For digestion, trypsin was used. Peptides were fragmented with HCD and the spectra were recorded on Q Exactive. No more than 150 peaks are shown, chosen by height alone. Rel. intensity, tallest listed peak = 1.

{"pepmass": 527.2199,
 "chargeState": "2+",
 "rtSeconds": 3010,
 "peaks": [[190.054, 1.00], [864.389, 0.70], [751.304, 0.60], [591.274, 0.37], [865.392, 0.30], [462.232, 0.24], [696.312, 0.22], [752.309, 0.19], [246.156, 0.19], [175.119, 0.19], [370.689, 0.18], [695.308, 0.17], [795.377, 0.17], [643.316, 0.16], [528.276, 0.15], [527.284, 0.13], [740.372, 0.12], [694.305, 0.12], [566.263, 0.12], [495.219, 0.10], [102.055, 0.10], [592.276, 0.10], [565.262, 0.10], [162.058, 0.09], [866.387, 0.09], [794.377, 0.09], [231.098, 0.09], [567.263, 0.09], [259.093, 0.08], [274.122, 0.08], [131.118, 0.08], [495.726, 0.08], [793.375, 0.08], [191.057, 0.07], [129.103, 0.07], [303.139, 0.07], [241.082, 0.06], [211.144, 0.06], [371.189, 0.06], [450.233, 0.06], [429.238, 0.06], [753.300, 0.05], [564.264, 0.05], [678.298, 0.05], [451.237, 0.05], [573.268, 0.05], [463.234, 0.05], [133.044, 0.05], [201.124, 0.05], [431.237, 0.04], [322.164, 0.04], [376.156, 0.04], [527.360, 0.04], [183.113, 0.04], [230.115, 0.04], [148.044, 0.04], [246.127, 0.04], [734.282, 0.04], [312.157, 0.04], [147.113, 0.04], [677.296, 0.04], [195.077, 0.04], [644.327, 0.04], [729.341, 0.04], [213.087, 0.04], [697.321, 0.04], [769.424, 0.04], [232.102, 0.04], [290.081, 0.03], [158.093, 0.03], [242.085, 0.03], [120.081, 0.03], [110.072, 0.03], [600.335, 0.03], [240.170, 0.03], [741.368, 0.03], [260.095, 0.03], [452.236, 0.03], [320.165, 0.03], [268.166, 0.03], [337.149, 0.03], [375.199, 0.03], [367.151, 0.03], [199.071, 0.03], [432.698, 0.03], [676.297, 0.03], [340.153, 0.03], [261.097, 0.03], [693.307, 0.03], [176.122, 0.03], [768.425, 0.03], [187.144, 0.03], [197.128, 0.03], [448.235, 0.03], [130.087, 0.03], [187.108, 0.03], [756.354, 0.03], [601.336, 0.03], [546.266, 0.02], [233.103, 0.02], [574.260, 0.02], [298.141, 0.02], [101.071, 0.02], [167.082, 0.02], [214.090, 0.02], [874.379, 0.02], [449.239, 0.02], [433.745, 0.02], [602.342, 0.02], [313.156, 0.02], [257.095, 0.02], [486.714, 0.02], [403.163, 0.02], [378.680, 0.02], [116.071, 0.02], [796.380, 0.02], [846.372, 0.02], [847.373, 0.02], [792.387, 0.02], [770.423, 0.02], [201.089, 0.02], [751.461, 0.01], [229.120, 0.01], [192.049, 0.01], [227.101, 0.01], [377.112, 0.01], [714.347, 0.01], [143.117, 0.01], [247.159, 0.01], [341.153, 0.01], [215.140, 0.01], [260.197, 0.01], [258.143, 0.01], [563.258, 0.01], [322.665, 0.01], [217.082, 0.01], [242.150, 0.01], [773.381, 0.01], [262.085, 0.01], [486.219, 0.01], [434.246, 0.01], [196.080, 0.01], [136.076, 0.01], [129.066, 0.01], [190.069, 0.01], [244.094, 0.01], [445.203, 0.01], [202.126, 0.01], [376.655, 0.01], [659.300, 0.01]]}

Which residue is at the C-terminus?
R, that is, arginine.

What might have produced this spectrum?
1) [+42.0106]-M[+15.9949]LC[+57.0215]ESEAR - firm, 99%

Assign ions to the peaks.
102.055 is imm E | 133.044 is imm C(cam) | 158.093 is y1-NH3 | 162.058 is a1 | 175.119 is y1 | 176.122 is y1 isotope | 190.054 is b1 | 191.057 is b1 isotope | 199.071 is internal-ES-H2O | 201.089 is internal-EA | 217.082 is internal-ES | 246.127 is internal-LC[+57.0215]-CO | 246.156 is y2 | 247.159 is y2 isotope | 262.085 is internal-C[+57.0215]E-CO | 274.122 is internal-LC[+57.0215] | 290.081 is internal-C[+57.0215]E | 303.139 is b2 | 367.151 is y6-H2O++ | 375.199 is y3 | 376.156 is y6++ | 376.655 is y6++ isotope | 377.112 is internal-C[+57.0215]ES | 403.163 is internal-LC[+57.0215]E | 432.698 is y7++ | 445.203 is y4-NH3 | 462.232 is y4 | 463.234 is y4 isotope | 495.219 is precursor-CH4SO++ | 573.268 is y5-H2O | 591.274 is y5 | 592.276 is y5 isotope | 734.282 is y6-NH3 | 751.304 is y6 | 752.309 is y6 isotope | 846.372 is y7-H2O | 847.373 is y7-H2O isotope | 864.389 is y7 | 865.392 is y7 isotope | 866.387 is y7 2nd isotope

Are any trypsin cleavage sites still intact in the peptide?
No.

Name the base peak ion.
m/z 190.054: b1, the first residue (M), charge 1+.

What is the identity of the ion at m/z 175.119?
m/z: 175.119 | Ion: y1 | Description: the last residue (R), charge 1+

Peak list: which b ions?
b1 and b2.